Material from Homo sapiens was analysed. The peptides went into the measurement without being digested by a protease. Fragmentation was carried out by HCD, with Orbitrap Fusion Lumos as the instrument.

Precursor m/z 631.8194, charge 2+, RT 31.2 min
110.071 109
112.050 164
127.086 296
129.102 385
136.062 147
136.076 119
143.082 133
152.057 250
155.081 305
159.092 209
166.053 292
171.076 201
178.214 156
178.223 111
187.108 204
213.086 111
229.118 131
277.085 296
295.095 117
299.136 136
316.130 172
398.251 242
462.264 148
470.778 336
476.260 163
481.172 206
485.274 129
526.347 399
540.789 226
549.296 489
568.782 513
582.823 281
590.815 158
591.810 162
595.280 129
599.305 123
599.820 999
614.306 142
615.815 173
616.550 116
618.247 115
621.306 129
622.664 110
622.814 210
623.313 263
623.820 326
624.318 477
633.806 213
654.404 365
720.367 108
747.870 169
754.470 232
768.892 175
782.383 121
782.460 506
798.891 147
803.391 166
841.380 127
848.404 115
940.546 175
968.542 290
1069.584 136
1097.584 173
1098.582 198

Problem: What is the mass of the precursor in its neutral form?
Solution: M = (m/z − 1.00728) × 2 = 1261.624 Da.

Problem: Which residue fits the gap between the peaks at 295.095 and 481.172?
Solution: They sit 186.077 apart, and that matches tryptophan (W) (residue mass 186.079).

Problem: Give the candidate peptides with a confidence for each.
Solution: RQLKQQWEM[Oxidation]
Confidence: 99%

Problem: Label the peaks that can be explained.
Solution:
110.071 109 unknown
112.050 164 unknown
127.086 296 unknown
129.102 385 unknown
136.062 147 unknown
136.076 119 unknown
143.082 133 unknown
152.057 250 unknown
155.081 305 unknown
159.092 209 imm(W)
166.053 292 y1
171.076 201 unknown
178.214 156 unknown
178.223 111 unknown
187.108 204 unknown
213.086 111 unknown
229.118 131 unknown
277.085 296 y2-H2O
295.095 117 y2
299.136 136 unknown
316.130 172 unknown
398.251 242 b3
462.264 148 unknown
470.778 336 unknown
476.260 163 b7-NH3++
481.172 206 y3
485.274 129 unknown
526.347 399 b4
540.789 226 unknown
549.296 489 b8++
568.782 513 unknown
582.823 281 unknown
590.815 158 unknown
591.810 162 unknown
595.280 129 unknown
599.305 123 unknown
599.820 999 p-CH4SO++
614.306 142 unknown
615.815 173 unknown
616.550 116 unknown
618.247 115 unknown
621.306 129 unknown
622.664 110 unknown
622.814 210 p-H2O++
623.313 263 p-H2O++ isotope
623.820 326 p-H2O++ 2nd isotope
624.318 477 p-H2O++ 3rd isotope
633.806 213 unknown
654.404 365 b5
720.367 108 unknown
747.870 169 unknown
754.470 232 a6
768.892 175 unknown
782.383 121 unknown
782.460 506 b6
798.891 147 unknown
803.391 166 unknown
841.380 127 unknown
848.404 115 unknown
940.546 175 a7
968.542 290 b7
1069.584 136 a8
1097.584 173 b8
1098.582 198 b8 isotope

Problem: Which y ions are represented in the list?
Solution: y1, y2 and y3.

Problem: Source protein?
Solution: Structural maintenance of chromosomes protein 2 (SMC2, O95347), residues 713 to 721.

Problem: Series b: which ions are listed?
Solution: b3, b4, b5, b6, b7 and b8.

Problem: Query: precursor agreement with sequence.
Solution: Calculated m/z: 631.8191; error: +0.4 ppm.